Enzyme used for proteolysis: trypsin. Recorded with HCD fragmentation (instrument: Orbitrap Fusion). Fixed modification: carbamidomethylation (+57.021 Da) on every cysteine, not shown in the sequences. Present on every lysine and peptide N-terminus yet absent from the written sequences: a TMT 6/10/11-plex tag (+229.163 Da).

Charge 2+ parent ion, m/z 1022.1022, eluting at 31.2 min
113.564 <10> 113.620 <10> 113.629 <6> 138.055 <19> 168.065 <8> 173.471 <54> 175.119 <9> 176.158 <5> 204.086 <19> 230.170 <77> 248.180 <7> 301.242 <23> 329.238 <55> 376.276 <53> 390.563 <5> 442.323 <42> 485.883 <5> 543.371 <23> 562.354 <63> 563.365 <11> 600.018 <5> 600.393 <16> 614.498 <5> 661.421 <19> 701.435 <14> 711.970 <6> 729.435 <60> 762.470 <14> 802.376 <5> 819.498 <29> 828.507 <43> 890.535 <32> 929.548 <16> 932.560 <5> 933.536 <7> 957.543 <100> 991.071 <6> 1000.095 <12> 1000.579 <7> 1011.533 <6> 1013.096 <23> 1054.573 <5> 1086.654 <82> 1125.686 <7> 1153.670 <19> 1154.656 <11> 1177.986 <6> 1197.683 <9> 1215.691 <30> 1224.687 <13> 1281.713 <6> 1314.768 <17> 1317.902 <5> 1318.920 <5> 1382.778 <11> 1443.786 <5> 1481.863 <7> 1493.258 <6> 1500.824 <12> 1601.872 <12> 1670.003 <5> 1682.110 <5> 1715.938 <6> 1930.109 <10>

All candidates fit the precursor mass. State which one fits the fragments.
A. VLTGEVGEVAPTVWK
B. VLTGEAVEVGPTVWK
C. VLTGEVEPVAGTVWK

The answer is C.

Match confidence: 99%
Annotated peaks: 230.17 intact tag, 301.24 a1, 329.24 b1, 376.28 y1, 442.32 b2, 543.37 b3, 562.35 y2, 600.39 b4, 661.42 y3, 701.44 a5, 729.44 b5, 762.47 y4, 819.50 y5, 828.51 b6, 890.54 y6, 929.55 a7, 957.54 b7, 1013.10 parent-H2O++, 1086.65 y8, 1153.67 b9, 1197.68 y9-H2O, 1215.69 y9, 1224.69 b10, 1281.71 b11, 1314.77 y10, 1382.78 b12, 1443.79 y11, 1481.86 b13, 1500.82 y12, 1601.87 y13